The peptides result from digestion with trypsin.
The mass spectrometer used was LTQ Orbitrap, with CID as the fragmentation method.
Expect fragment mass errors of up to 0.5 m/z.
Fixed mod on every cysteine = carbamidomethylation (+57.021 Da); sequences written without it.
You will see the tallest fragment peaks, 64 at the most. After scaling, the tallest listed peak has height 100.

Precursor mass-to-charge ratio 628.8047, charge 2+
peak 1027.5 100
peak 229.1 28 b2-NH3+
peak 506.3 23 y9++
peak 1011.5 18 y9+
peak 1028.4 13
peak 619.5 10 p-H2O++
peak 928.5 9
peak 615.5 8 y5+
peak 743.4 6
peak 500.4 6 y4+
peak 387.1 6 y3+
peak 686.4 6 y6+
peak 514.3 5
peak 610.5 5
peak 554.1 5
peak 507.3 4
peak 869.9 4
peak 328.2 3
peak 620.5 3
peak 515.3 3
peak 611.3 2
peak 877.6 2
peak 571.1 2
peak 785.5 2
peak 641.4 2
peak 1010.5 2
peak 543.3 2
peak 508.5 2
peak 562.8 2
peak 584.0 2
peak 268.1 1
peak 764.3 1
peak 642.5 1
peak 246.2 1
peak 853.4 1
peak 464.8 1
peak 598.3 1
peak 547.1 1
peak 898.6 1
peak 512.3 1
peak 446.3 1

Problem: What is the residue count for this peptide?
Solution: Peptide length = 11 residues.

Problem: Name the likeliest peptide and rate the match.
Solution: MNPEVADIPDR
Estimated probability: 99%

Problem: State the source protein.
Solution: AAA family ATPase (FXB42_03320, A0A5D0WV11, Acetobacterium wieringae), residues 83 to 93.

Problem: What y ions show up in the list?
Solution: y3, y4, y5, y6 and y9.

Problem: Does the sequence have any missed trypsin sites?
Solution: Zero missed sites.

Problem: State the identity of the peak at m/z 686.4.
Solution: The m/z 686.4 peak is y6+, meaning the last 6 residues (ADIPDR), charge 1+.